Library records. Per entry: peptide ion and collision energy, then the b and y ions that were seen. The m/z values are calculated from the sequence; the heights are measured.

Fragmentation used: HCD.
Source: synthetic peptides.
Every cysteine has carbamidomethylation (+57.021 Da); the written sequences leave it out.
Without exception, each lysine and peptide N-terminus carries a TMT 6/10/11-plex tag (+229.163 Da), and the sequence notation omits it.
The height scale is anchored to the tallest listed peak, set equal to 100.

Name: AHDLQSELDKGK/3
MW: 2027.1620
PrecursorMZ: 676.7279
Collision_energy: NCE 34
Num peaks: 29
277.150 2 b3++
301.207 31 b1
333.692 1 b4++
376.276 14 y1
395.781 100 y3++
397.722 4 b5++
433.297 17 y2
438.266 14 b2
441.238 2 b6++
453.295 7 y4++
509.837 18 y5++
553.293 59 b3
574.358 6 y6++
617.874 15 y7++
666.377 10 b4
681.903 11 y8++
738.445 51 y9++
790.555 10 y3
794.436 8 b5
795.959 19 y10++
798.443 6 b10++
864.488 27 y11++
881.468 2 b6
905.582 4 y4
1010.510 7 b7
1018.666 3 y5
1147.709 2 y6
1234.741 3 y7
1238.621 15 b9

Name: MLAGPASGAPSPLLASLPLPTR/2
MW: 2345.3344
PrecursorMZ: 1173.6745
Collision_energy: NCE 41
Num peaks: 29
175.119 10 y1
361.211 100 b1
373.219 13 y3
474.295 66 b2
486.303 2 y4
545.332 42 b3
583.356 23 y5
602.353 31 b4
696.440 5 y6
699.406 3 b5
770.443 8 b6
783.472 6 y7
854.509 6 y8
857.475 9 b7
914.497 11 b8
967.594 4 y9
985.534 16 b9
1080.678 1 y10
1169.619 4 b11
1177.730 7 y11
1264.762 2 y12
1361.815 15 y13
1432.852 2 y14
1489.874 4 y15
1576.906 2 y16
1647.943 1 y17
1744.996 2 y18
1802.017 4 y19
1873.054 1 y20

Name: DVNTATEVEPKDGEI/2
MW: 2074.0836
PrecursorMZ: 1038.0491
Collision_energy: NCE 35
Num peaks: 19
345.197 53 b1
444.266 26 b2
558.308 34 b3
659.356 32 b4
730.393 28 b5
790.451 5 y5
821.956 14 b11++
831.441 17 b6
879.470 53 b12++
887.504 100 y6
907.980 7 b13++
960.484 32 b7
972.502 23 b14++
1016.546 20 y7
1059.552 21 b8
1115.615 8 y8
1188.595 28 b9
1244.657 8 y9
1345.705 9 y10

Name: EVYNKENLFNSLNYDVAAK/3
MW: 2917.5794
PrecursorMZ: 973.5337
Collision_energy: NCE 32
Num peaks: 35
359.213 27 b1
376.276 93 y1
447.313 67 y2
458.281 27 b2
518.350 73 y3
546.826 13 b5++
611.348 27 b6++
617.418 73 y4
621.345 13 b3
668.369 67 b7++
724.911 60 b8++
732.445 53 y5
735.387 13 b4
798.445 60 b9++
849.457 13 y13++
855.467 73 b10++
895.509 53 y6
898.983 73 b11++
955.525 80 b12++
1009.552 73 y7
1012.546 93 b13++
1094.078 27 b14++
1122.636 27 y8
1149.628 13 y16++
1151.591 100 b15++
1201.126 27 b16++
1209.668 27 y9
1221.688 7 b6
1231.160 13 y17++
1236.644 20 b17++
1272.163 13 b18++
1280.694 20 y18++
1323.711 20 y10
1335.731 13 b7
1470.779 13 y11

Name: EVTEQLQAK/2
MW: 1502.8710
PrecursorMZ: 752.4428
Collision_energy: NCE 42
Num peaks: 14
359.213 100 b1
376.276 38 y1
447.313 34 y2
458.281 42 b2
559.329 28 b3
575.371 23 y3
688.371 39 b4
816.430 47 b5
929.514 16 b6
945.557 5 y6
1046.604 7 y7
1057.573 9 b7
1128.610 3 b8
1145.673 3 y8

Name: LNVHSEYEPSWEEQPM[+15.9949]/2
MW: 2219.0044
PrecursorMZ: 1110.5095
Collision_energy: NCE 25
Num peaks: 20
166.053 7 y1
263.106 100 y2
391.165 6 y3
457.297 1 b2
520.207 2 y4
556.366 3 b3
601.306 2 b8++
649.250 1 y5
649.833 1 b9++
780.457 2 b5
786.388 2 b11++
835.329 1 y6
850.910 6 b12++
909.499 4 b6
915.431 9 b13++
979.460 27 b14++
1019.414 6 y8
1072.562 4 b7
1201.605 17 b8
1385.690 1 b10

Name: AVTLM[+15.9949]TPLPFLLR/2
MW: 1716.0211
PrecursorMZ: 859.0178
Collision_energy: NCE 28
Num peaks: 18
175.119 47 y1
301.207 73 b1
400.276 100 b2
501.323 47 b3
614.407 40 b4
645.408 20 y5
761.443 27 b5
855.545 80 y7
862.491 40 b6
956.593 40 y8
1072.627 47 b8
1103.628 33 y9
1216.712 27 y10
1316.749 13 b10
1317.760 53 y11
1416.828 33 y12
1429.833 7 b11
1542.917 13 b12

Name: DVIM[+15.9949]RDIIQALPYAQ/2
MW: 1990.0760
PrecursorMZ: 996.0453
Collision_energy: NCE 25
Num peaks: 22
147.076 3 y1
218.114 10 y2
345.197 5 b1
381.177 2 y3
444.266 3 b2
478.230 100 y4
557.350 3 b3
591.314 10 y5
662.351 2 y6
665.374 6 b9++
700.892 19 b10++
757.434 62 b11++
790.409 3 y7
805.961 6 b12++
887.492 21 b13++
923.011 35 b14++
975.513 4 b6
1088.597 1 b7
1201.681 4 b8
1329.740 2 b9
1400.777 4 b10
1513.861 22 b11

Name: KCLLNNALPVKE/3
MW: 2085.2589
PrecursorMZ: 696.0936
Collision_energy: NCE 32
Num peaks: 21
351.223 11 y4++
374.233 3 b2++
407.765 2 y5++
430.775 11 b3++
487.317 13 b4++
505.318 12 y2
544.339 16 b5++
601.360 52 b6++
604.387 6 y3
636.879 91 b7++
693.421 52 b8++
701.440 100 y4
814.524 10 y5
860.543 1 b3
885.561 4 y6
973.627 2 b4
999.604 2 y7
1087.670 1 b5
1113.646 2 y8
1272.750 2 b7
1385.834 2 b8

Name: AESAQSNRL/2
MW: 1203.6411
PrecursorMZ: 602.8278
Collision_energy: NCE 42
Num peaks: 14
288.203 12 y2
301.207 49 b1
402.246 21 y3
430.250 53 b2
489.278 15 y4
517.282 79 b3
537.281 20 b8++
588.319 100 b4
688.374 32 y6
716.378 60 b5
775.406 42 y7
803.410 17 b6
904.448 18 y8
917.453 27 b7

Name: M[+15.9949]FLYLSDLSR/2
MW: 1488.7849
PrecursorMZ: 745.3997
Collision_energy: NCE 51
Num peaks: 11
175.119 100 y1
262.151 16 y2
375.235 68 y3
377.206 12 b1
490.262 6 y4
524.274 9 b2
577.294 6 y5
637.358 6 b3
690.378 3 y6
853.441 4 y7
1113.594 3 y9

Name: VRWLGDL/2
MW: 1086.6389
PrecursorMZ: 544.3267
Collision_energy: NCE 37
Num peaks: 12
132.102 19 y1
247.129 11 y2
304.150 3 y3
329.239 4 b1
392.755 5 b4++
421.266 7 b5++
478.779 100 b6++
485.340 7 b2
671.419 2 b3
759.415 3 y6
841.525 2 b5
956.552 1 b6